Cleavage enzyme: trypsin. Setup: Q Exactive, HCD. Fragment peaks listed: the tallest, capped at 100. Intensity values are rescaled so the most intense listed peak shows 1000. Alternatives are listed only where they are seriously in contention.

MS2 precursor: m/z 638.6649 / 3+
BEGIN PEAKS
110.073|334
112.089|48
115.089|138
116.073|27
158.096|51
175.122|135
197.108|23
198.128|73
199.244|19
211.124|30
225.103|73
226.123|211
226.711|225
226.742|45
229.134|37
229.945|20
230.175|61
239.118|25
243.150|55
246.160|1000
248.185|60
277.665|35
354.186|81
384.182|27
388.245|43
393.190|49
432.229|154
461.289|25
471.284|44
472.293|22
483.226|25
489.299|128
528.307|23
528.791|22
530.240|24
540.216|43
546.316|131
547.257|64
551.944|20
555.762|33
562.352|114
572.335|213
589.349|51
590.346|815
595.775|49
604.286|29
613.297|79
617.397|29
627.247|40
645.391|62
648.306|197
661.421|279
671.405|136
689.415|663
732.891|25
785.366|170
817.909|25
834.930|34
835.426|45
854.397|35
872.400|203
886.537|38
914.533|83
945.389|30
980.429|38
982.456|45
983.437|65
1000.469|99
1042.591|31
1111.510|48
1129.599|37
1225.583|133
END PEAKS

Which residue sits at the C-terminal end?
R, arginine.

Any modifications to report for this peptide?
Yes: a TMT 6/10/11-plex tag on the N-terminus.

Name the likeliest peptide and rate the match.
[+229.1629]-GTTTVPQQSHTDADAR
How sure: confident, 99%

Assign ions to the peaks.
175.122  y_1
246.160  y_2
432.229  y_4
547.257  y_5
648.306  y_6
785.366  y_7
393.190  y_7²⁺
872.400  y_8
1000.469  y_9
1225.583  y_11
613.297  y_11²⁺
388.245  b_2
489.299  b_3
590.346  b_4
689.415  b_5
914.533  b_7
1042.591  b_8
834.930  b_14²⁺
158.096  y_1-NH3
229.134  y_2-NH3
530.240  y_5-NH3
384.182  y_7-H2O²⁺
854.397  y_8-H2O
982.456  y_9-H2O
983.437  y_9-NH3
1111.510  y_10-NH3
555.762  y_10-H2O²⁺
604.286  y_11-H2O²⁺
471.284  b_3-H2O
572.335  b_4-H2O
671.405  b_5-H2O
732.891  b_12-H2O²⁺
562.352  a_4
661.421  a_5
886.537  a_7
197.108  SH-CO internal
198.128  PQ-CO internal
211.124  HT-CO internal
225.103  SH internal
226.123  PQ internal
239.118  HT internal
354.186  PQQ internal
110.073  imm(H)
112.089  imm(R-NH3)
230.175  cleaved tag
472.293  b_3-H2O isotope
835.426  b_14²⁺ isotope

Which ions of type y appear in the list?
y1, y2, y4, y5, y6, y7, y8, y9 and y11.

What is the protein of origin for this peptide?
Transcription initiation factor TFIID subunit 6b (TAF6B, F4HVA6), residues 464 to 479; it is shared, with other genes numbering 2.

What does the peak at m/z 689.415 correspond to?
m/z 689.415 represents b_5, namely the first 5 residues (GTTTV), charge 1+.